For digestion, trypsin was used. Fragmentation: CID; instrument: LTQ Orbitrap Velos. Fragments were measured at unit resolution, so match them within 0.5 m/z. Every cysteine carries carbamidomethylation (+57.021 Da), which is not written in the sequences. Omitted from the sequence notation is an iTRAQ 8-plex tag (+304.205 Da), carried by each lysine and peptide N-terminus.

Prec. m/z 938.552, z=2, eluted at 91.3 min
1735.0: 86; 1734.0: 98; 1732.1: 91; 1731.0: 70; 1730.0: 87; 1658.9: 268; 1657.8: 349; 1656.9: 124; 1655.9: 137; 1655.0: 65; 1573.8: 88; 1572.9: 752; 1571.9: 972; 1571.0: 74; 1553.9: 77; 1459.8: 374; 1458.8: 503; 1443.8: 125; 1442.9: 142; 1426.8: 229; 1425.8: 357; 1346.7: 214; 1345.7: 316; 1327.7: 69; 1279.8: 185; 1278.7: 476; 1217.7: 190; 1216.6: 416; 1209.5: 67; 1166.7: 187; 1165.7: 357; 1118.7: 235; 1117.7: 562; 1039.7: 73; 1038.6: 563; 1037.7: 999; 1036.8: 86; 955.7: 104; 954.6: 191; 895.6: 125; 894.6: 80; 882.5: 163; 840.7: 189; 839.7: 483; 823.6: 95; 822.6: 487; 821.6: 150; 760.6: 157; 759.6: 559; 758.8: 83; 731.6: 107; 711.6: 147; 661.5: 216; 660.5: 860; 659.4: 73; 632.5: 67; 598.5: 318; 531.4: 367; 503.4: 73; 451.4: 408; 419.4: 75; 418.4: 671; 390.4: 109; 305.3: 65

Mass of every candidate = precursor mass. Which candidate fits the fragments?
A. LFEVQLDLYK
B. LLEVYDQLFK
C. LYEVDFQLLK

Choose B, LLEVYDQLFK.

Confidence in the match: 0.99
Peak annotations:
a1: 390.4
b1: 418.4
b1 isotope: 419.4
y1: 451.4
a2: 503.4
b2: 531.4
y2: 598.5
a3: 632.5
b3: 660.5
b3 isotope: 661.5
y3: 711.6
a4: 731.6
b4: 759.6
b4 isotope: 760.6
y4-H2O: 821.6
y4: 839.7
y4 isotope: 840.7
a5: 894.6
y5: 954.6
y5 isotope: 955.7
b6: 1037.7
b6 isotope: 1038.6
y6: 1117.7
y6 isotope: 1118.7
b7: 1165.7
b7 isotope: 1166.7
y7: 1216.6
y7 isotope: 1217.7
b8: 1278.7
b8 isotope: 1279.8
y8-H2O: 1327.7
y8: 1345.7
y8 isotope: 1346.7
b9: 1425.8
b9 isotope: 1426.8
y9: 1458.8
y9 isotope: 1459.8